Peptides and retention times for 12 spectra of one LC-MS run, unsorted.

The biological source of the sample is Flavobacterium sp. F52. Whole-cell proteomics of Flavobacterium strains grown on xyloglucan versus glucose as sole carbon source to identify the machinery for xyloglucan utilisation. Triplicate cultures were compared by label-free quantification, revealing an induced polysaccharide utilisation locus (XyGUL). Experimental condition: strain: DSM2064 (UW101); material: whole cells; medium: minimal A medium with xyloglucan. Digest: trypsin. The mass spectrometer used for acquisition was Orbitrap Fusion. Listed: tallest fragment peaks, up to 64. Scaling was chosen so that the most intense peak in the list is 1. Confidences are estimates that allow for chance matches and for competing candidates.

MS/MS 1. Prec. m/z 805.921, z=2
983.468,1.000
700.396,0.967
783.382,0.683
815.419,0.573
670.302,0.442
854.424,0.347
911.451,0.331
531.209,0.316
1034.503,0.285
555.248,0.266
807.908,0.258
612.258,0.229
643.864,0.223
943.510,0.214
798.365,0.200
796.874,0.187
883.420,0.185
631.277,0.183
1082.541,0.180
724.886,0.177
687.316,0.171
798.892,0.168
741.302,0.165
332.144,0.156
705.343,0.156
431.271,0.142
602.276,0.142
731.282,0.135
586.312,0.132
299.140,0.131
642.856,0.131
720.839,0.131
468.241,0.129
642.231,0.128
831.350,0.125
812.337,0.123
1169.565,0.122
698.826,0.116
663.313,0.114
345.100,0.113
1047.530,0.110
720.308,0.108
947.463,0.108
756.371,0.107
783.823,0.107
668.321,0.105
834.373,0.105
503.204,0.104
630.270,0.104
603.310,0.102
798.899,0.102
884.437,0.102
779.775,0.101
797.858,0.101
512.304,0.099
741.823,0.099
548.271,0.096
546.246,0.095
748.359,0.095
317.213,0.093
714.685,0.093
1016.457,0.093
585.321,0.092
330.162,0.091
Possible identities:
* YYIDLKDPDLVTR, probability 99%
Labelled peaks: 700.396 y6, 815.419 y7, 943.510 y8, 586.312 y10^2, 642.856 y11^2, 555.248 b4, 668.321 b5, 911.451 b7, 585.321 y5-H2O, 299.140 a2
Probably co-isolated: GDVDGSVEALSDSFSK, 2+, precursor 806.87. Ions: 468.241 y4, 630.270 b7, 670.302 y6, 783.382 y7, 854.424 y8, 1169.565 y11
Eluted at 33.7 min

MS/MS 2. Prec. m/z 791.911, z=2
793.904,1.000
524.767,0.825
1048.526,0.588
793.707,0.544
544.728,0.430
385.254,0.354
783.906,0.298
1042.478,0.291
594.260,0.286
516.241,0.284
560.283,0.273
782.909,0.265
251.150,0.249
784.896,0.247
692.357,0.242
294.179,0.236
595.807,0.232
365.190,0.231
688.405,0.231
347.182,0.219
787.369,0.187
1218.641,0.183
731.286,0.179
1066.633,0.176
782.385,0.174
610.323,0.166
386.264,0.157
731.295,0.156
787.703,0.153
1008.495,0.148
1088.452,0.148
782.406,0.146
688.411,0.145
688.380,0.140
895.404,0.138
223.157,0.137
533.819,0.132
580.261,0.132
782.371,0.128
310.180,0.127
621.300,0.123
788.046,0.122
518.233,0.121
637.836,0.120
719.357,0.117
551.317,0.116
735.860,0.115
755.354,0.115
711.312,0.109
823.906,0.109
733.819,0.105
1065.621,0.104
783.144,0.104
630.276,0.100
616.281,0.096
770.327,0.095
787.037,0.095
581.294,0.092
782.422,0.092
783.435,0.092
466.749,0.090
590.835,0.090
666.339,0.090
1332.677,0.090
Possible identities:
* HINPLLNDDQLYK, probability 99%
Labelled peaks: 310.180 y2, 551.317 y4, 666.339 y5, 895.404 y7, 1008.495 y8, 1218.641 y10, 1332.677 y11, 251.150 b2, 365.190 b3, 688.411 b6, 347.182 b3-H2O, 223.157 a2, 782.909 prec-H2O^2
Eluted at 28.4 min

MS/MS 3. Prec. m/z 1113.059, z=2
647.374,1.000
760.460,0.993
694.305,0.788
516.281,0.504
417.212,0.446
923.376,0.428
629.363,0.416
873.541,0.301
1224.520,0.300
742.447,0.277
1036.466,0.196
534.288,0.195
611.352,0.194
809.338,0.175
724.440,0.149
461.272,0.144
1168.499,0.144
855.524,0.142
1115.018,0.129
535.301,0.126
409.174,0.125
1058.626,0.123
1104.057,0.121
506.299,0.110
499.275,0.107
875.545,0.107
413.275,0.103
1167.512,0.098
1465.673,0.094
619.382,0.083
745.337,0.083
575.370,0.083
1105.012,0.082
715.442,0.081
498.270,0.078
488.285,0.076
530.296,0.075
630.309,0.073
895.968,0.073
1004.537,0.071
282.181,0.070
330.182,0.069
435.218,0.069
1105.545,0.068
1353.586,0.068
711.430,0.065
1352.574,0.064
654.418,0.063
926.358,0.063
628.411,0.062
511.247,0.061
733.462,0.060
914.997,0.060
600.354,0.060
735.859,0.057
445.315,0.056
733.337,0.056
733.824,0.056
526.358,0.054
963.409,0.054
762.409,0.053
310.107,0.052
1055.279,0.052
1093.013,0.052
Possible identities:
* SFISVLILQGMINDPSTDM[Oxidation]K, probability 99%
Labelled peaks: 409.174 y3, 694.305 y6, 809.338 y7, 923.376 y8, 1036.466 y9, 1167.512 y10, 1224.520 y11, 1352.574 y12, 1465.673 y13, 733.337 y13^2, 895.968 y16^2, 435.218 b4, 534.288 b5, 647.374 b6, 760.460 b7, 873.541 b8, 1058.626 b10, 630.309 y6-CH4SO, 745.337 y7-CH4SO, 330.182 b3-H2O, 417.212 b4-H2O, 516.281 b5-H2O, 629.363 b6-H2O, 742.447 b7-H2O, 855.524 b8-H2O, 506.299 a5, 619.382 a6, 1104.057 prec-H2O^2, 413.275 internal ISVL, 1353.586 y12 13C
Eluted at 45.7 min

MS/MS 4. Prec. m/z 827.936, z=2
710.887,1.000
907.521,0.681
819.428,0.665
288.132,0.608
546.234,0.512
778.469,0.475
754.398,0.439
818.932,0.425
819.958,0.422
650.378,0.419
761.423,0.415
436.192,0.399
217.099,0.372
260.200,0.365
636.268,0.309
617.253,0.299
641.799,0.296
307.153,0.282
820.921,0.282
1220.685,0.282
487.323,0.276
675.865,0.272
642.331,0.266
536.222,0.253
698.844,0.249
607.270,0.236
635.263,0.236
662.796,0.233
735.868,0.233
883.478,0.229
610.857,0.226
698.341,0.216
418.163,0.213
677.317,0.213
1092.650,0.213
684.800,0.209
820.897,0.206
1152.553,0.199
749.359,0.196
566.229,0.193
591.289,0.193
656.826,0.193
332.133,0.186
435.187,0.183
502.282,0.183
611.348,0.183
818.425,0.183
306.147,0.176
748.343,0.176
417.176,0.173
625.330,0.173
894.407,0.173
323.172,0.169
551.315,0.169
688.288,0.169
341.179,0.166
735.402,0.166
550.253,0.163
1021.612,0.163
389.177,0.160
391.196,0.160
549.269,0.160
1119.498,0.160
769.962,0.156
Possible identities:
* FSAEEALEKYNLLK, probability 99%
Labelled peaks: 260.200 y2, 487.323 y4, 650.378 y5, 778.469 y6, 907.521 y7, 1220.685 y10, 610.857 y10^2, 710.887 y12^2, 754.398 y13^2, 306.147 b3, 435.187 b4, 635.263 b6, 748.343 b7, 641.799 b11^2, 698.341 b12^2, 217.099 b2-H2O, 288.132 b3-H2O, 417.176 b4-H2O, 617.253 b6-H2O, 607.270 a6, 818.932 prec-H2O^2, 819.428 prec-NH3^2, 391.196 internal YNL, 698.844 b12^2 13C
Eluted at 39.6 min

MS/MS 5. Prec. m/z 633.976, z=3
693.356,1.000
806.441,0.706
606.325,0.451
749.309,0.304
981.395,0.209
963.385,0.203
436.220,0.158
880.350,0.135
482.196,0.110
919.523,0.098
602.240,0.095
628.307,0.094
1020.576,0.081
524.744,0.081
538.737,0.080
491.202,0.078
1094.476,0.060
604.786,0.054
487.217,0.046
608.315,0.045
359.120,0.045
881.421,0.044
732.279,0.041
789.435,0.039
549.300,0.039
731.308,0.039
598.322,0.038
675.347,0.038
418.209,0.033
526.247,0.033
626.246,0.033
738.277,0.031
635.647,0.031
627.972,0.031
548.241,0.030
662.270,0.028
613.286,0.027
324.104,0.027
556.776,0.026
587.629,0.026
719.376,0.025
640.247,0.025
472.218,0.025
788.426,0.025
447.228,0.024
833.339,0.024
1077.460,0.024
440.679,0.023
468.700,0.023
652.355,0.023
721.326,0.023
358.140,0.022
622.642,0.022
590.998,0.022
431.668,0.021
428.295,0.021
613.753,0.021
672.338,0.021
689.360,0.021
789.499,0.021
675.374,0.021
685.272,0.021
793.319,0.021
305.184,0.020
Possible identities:
* DKNEDFMTILSGIMGTK, probability 99%
Labelled peaks: 305.184 y3, 436.220 y4, 549.300 y5, 606.325 y6, 693.356 y7, 806.441 y8, 919.523 y9, 1020.576 y10, 487.217 b4, 602.240 b5, 749.309 b6, 880.350 b7, 440.679 b7^2, 981.395 b8, 491.202 b8^2, 1094.476 b9, 418.209 y4-H2O, 675.347 y7-H2O, 788.426 y8-H2O, 731.308 b6-H2O, 732.279 b6-NH3, 431.668 b7-H2O^2, 963.385 b8-H2O, 482.196 b8-H2O^2, 1077.460 b9-NH3, 538.737 b9-H2O^2, 627.972 prec-H2O^3, 628.307 prec-NH3^3, 359.120 internal NED
Eluted at 45.4 min

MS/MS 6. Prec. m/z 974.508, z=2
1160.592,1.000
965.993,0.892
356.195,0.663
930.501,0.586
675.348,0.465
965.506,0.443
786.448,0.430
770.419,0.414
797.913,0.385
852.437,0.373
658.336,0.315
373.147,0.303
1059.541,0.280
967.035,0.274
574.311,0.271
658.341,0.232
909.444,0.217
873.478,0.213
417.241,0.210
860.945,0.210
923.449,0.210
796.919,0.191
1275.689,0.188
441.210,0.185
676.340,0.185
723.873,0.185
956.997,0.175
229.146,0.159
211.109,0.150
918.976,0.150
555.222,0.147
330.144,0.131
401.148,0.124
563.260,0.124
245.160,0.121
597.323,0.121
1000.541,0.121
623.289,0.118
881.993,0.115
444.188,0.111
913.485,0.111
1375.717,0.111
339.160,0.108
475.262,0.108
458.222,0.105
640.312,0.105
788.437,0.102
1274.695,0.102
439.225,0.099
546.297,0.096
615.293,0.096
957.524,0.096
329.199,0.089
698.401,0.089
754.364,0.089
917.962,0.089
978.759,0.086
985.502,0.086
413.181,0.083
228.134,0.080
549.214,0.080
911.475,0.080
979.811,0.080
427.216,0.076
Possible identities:
* LNQFATITEGSGPSKLER, probability 99%
Labelled peaks: 417.241 y3, 786.448 y7, 873.478 y8, 930.501 y9, 1059.541 y10, 1160.592 y11, 796.919 y15^2, 860.945 y16^2, 917.962 y17^2, 228.134 b2, 356.195 b3, 675.348 b6, 788.437 b7, 913.485 y9-NH3, 852.437 y16-NH3^2, 909.444 y17-NH3^2, 211.109 b2-NH3, 770.419 b7-H2O, 965.506 prec-H2O^2, 965.993 prec-NH3^2
Eluted at 26.7 min

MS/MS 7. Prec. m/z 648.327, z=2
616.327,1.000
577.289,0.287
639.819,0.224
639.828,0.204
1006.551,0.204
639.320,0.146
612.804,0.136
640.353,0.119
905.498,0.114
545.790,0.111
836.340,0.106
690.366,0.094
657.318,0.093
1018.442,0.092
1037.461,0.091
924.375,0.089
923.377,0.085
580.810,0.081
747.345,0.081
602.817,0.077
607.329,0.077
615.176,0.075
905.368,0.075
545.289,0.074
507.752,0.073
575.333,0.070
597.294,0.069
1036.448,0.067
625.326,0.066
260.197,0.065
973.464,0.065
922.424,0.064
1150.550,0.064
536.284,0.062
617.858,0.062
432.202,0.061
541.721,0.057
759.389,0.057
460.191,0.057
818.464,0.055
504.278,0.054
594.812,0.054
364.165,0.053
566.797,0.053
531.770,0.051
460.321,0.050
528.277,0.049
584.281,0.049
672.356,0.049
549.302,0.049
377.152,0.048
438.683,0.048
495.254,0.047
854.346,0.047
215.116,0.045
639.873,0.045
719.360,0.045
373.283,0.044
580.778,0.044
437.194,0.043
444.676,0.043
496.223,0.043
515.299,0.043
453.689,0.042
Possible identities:
* AAM[Oxidation]TSKDDSILK, probability 99%
Labelled peaks: 260.197 y2, 373.283 y3, 460.321 y4, 575.333 y5, 690.366 y6, 818.464 y7, 905.498 y8, 1006.551 y9, 577.289 y10^2, 612.804 y11^2, 836.340 b8, 923.377 b9, 1036.448 b10, 672.356 y6-H2O, 495.254 y9-NH3^2, 545.289 y10-CH4SO^2, 580.810 y11-CH4SO^2, 460.191 b5-H2O, 657.318 b7-CH4SO, 905.368 b9-H2O, 1018.442 b10-H2O, 616.327 prec-CH4SO^2, 639.320 prec-H2O^2, 639.819 prec-NH3^2, 924.375 b9 13C
Eluted at 13.5 min

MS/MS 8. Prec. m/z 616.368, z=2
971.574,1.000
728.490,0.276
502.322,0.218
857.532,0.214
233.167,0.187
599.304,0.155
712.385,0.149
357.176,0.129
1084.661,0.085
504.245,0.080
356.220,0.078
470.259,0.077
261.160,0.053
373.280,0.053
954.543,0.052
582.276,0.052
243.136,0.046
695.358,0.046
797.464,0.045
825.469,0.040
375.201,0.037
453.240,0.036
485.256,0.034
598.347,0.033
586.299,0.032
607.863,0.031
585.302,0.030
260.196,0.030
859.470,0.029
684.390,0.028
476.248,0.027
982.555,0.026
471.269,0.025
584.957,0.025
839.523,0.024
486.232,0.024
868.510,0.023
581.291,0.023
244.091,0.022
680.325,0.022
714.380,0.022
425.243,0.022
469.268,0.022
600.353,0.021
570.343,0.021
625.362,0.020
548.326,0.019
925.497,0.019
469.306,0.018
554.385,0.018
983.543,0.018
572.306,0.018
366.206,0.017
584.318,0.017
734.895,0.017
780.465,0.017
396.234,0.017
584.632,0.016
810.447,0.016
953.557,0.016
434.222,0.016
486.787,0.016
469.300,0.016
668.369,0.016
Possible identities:
* FINELIELLK, probability 99%
Labelled peaks: 260.196 y2, 373.280 y3, 502.322 y4, 728.490 y6, 857.532 y7, 971.574 y8, 1084.661 y9, 261.160 b2, 375.201 b3, 504.245 b4, 839.523 y7-H2O, 953.557 y8-H2O, 486.232 b4-H2O, 233.167 a2, 476.248 a4, 243.136 internal EL, 244.091 internal NE, 356.220 internal ELI, 357.176 internal INE, 469.300 internal LIEL, 470.259 internal INEL, 485.256 internal ELIE
Eluted at 44.7 min

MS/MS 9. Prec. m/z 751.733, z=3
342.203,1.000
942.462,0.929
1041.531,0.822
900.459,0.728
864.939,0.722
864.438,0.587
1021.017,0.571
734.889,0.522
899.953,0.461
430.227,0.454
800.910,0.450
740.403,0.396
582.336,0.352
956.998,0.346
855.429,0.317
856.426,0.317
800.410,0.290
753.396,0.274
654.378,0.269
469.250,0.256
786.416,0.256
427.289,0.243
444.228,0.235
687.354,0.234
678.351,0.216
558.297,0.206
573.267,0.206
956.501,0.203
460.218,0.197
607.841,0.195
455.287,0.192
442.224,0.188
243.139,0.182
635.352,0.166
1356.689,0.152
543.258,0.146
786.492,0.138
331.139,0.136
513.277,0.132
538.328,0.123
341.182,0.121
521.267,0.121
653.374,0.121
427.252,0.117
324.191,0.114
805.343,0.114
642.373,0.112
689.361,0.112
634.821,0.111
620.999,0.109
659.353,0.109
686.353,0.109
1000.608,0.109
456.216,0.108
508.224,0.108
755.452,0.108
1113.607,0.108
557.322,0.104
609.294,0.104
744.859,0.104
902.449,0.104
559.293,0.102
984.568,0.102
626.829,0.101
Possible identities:
* VIEIAQMLSGAVVSDSALNHAK, probability 99%
Labelled peaks: 469.250 y4, 582.336 y5, 653.374 y6, 740.403 y7, 855.429 y8, 942.462 y9, 1041.531 y10, 521.267 y10^2, 634.821 y13^2, 678.351 y14^2, 734.889 y15^2, 800.410 y16^2, 864.438 y17^2, 899.953 y18^2, 956.501 y19^2, 1021.017 y20^2, 342.203 b3, 455.287 b4, 654.378 b6, 1113.607 b11, 324.191 b3-H2O, 427.289 a4, 427.252 internal IEIA, 444.228 internal IAQM, 460.218 internal QMLS, 800.910 y16^2 13C, 856.426 y8 13C, 864.939 y17^2 13C, 900.459 y18^2 13C, 956.998 y19^2 13C
Eluted at 42.1 min

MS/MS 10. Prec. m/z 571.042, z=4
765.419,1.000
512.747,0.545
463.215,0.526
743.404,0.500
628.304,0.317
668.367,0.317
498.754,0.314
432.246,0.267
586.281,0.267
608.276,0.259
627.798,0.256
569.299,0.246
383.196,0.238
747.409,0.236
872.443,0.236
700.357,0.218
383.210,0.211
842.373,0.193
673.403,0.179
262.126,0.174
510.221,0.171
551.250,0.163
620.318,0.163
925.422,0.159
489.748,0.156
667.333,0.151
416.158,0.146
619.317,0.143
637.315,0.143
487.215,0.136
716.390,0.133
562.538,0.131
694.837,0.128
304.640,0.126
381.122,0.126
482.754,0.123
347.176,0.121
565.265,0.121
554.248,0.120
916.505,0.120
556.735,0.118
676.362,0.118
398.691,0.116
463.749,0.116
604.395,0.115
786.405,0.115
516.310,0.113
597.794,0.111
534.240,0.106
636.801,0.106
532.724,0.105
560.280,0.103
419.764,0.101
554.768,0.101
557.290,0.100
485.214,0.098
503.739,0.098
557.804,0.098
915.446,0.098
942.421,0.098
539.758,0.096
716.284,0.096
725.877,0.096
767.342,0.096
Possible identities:
* AAHHHIEEVFTPFPVHGLDK, probability 99%
Labelled peaks: 432.246 y4, 569.299 y5, 668.367 y6, 765.419 y7, 383.210 y7^2, 743.404 y13^2, 554.248 b5, 667.333 b6, 398.691 b7^2, 925.422 b8, 463.215 b8^2, 512.747 b9^2, 586.281 b10^2, 636.801 b11^2, 747.409 y7-H2O, 620.318 y11-H2O^2, 262.126 b3-H2O, 503.739 b9-H2O^2, 627.798 b11-H2O^2, 619.317 internal PVHGLD, 628.304 b11-H2O^2 13C
Eluted at 29.0 min

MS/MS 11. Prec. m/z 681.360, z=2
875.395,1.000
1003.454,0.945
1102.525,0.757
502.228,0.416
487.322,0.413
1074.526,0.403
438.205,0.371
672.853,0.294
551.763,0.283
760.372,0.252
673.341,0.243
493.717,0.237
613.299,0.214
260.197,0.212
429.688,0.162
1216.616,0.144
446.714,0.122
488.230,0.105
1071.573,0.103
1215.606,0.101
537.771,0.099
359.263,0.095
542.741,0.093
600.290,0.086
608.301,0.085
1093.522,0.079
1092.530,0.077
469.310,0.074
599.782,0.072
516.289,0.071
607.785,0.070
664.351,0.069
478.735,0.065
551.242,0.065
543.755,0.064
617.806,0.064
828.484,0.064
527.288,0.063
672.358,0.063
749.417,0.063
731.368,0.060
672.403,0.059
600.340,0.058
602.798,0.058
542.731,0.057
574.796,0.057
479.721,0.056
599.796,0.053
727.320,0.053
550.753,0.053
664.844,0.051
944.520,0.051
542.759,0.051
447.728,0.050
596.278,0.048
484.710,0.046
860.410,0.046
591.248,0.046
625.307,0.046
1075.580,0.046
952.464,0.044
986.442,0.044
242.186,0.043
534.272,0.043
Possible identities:
* LRDNNFDQVIK, probability 99%
Labelled peaks: 260.197 y2, 359.263 y3, 487.322 y4, 749.417 y6, 1092.530 y9, 613.299 b5, 760.372 b6, 875.395 b7, 438.205 b7^2, 1003.454 b8, 502.228 b8^2, 1102.525 b9, 551.763 b9^2, 1215.606 b10, 608.301 b10^2, 242.186 y2-H2O, 469.310 y4-H2O, 1074.526 y9-H2O, 537.771 y9-H2O^2, 596.278 b5-NH3, 429.688 b7-NH3^2, 986.442 b8-NH3, 493.717 b8-NH3^2, 542.759 b9-H2O^2, 599.796 b10-NH3^2, 672.358 prec-H2O^2, 672.853 prec-NH3^2, 1216.616 b10 13C
Eluted at 21.4 min

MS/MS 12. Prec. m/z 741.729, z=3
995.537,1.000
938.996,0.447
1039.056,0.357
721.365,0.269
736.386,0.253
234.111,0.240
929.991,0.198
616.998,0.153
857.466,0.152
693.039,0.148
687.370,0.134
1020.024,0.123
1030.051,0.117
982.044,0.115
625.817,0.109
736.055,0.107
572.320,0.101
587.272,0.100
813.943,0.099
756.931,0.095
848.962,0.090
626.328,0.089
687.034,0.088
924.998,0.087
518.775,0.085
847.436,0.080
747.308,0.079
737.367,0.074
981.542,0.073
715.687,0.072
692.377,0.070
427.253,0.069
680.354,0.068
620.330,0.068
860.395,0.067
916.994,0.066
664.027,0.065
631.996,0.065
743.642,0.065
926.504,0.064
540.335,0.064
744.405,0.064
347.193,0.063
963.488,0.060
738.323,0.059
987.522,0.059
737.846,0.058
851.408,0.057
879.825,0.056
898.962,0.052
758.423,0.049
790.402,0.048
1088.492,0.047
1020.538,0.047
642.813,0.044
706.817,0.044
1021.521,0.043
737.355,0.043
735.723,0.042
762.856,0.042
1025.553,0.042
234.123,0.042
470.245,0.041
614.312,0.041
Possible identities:
* AIIEIQKDTIHHLNSYISQ, probability 99%
Labelled peaks: 234.111 y2, 347.193 y3, 898.962 y15^2, 963.488 y16^2, 1020.024 y17^2, 680.354 y17^3, 427.253 b4, 540.335 b5, 756.931 b13^2, 813.943 b14^2, 857.466 b15^2, 938.996 b16^2, 995.537 b17^2, 1039.056 b18^2, 848.962 b15-NH3^2, 929.991 b16-H2O^2, 1030.051 b18-H2O^2, 735.723 prec-H2O^3, 736.055 prec-NH3^3, 736.386 prec-NH3^3 13C
Eluted at 32.4 min